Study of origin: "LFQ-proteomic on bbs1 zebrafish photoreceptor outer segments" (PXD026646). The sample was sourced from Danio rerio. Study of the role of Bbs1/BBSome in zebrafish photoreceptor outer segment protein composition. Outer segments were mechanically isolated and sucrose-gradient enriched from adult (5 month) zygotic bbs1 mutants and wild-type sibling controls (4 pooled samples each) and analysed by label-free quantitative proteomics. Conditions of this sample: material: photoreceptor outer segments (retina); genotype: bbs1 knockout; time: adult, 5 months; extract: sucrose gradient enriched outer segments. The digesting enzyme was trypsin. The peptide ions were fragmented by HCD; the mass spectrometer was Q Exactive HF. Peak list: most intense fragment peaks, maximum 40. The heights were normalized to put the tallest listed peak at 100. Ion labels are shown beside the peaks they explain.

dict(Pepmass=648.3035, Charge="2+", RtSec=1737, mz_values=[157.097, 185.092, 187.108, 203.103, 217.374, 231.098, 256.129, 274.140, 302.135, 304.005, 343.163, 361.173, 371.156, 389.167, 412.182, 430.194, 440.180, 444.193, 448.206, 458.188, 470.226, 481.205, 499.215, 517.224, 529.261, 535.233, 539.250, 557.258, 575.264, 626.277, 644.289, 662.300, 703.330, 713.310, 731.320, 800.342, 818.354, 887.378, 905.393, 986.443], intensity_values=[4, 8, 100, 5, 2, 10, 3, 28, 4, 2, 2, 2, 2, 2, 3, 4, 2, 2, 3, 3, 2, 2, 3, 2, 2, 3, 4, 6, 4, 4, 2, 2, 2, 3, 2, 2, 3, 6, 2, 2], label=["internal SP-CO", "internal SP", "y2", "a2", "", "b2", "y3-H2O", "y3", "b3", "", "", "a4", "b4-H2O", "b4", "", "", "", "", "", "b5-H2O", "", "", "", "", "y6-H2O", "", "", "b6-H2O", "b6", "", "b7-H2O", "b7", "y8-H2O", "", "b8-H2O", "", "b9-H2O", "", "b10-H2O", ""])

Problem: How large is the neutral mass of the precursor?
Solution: With 1.00728 as the proton mass, (m/z − 1.00728) × 2 = 1294.592 Da.

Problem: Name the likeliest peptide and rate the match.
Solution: TEASSVSSSSVSPA
Confidence: 99%

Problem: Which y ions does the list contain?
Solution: y2 and y3.

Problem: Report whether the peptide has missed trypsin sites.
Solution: Zero missed sites.